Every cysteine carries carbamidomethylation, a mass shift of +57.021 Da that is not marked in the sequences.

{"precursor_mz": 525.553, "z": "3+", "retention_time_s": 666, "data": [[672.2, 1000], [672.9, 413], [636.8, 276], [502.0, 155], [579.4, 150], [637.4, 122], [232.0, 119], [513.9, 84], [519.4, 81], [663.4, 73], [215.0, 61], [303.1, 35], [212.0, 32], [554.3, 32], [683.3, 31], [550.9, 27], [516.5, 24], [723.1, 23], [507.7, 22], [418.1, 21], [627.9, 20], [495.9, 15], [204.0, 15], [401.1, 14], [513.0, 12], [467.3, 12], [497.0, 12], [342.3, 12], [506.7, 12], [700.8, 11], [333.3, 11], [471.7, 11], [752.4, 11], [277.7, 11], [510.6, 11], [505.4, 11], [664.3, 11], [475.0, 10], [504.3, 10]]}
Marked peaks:
b2 232.0
b3 303.1
b4 418.1
y15+++ or b10-H2O++ 502.0
precursor-H2O+++ 519.4
y11++ 550.9
y6 554.3
y12++ 579.4
y13-H2O++ 627.9
y13++ 636.8
y14-H2O++ 663.4
y14++ 672.2
y7 683.3
Candidates, best first:
1. ACAN[Deamidated]GGTCVEGGGAHR - very high, 99%
Formula: C59H95N23O24S2; Calculated monoisotopic mass: 1573.6362 Da; Explained intensity: 67%; Measured neutral mass: 1573.637 Da; Order not fixed by the main ion series: A1-C2, G6-V9, G11-R16

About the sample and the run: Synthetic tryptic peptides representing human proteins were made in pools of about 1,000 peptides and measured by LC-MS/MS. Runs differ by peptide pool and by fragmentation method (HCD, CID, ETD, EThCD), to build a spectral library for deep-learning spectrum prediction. Sample conditions: run type: standard; material: synthetic tryptic peptide pool. Mass spectrometer Orbitrap Fusion ETD, fragmentation CID. Low-resolution MS/MS; allow 0.5 m/z on fragment masses. Material: synthetic peptides.